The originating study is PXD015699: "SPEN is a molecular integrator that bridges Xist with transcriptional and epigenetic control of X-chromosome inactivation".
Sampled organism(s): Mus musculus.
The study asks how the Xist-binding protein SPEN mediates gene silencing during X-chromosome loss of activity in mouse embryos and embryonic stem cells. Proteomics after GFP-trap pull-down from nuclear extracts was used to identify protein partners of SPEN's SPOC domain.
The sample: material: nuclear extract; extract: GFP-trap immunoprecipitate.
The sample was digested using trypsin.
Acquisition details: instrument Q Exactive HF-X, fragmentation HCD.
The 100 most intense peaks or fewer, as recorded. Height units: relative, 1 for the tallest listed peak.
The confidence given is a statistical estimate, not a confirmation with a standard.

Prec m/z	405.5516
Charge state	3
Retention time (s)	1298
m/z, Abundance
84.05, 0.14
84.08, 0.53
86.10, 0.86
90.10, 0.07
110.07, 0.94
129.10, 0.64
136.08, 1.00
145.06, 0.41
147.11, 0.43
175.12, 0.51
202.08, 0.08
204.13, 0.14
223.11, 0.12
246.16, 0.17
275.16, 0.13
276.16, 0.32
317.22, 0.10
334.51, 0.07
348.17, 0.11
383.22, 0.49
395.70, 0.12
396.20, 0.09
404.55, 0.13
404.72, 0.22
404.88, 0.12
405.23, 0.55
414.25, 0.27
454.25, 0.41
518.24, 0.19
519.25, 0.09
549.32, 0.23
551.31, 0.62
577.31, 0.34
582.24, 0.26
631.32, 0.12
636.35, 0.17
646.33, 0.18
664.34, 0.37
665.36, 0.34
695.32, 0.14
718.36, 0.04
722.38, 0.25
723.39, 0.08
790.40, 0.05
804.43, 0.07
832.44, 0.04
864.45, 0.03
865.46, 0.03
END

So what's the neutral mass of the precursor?
The neutral mass is 1213.633 Da, from (m/z − 1.00728) × 3.

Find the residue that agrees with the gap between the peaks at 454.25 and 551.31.
The spacing comes out at 97.06. That corresponds to proline (P), residue mass 97.05.

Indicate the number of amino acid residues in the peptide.
11 residues long.

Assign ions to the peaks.
y1 175.12 | y2 246.16 | y3 383.22 | y4 454.25 | y5 551.31 | y5^2 276.16 | b4 414.25 | b5 577.31 | b6 664.34 | b8 832.44 | b6-H2O 646.33 | a5 549.32 | a6 636.35 | a8 804.43 | imm(H) 110.07 | imm(Y) 136.08

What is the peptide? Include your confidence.
ARVSYSPAHAR
How sure: confident
Alternatives: none found

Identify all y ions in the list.
y1, y2, y3, y4 and y5.

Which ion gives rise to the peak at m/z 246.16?
The signal at m/z 246.16 corresponds to y2, namely the last 2 residues (AR), charge 1+.

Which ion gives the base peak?
The m/z 136.08 peak is imm(Y), meaning the immonium ion of tyrosine.

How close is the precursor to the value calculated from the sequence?
Using the theoretical m/z of 405.5511, one obtains an error of +1.1 ppm.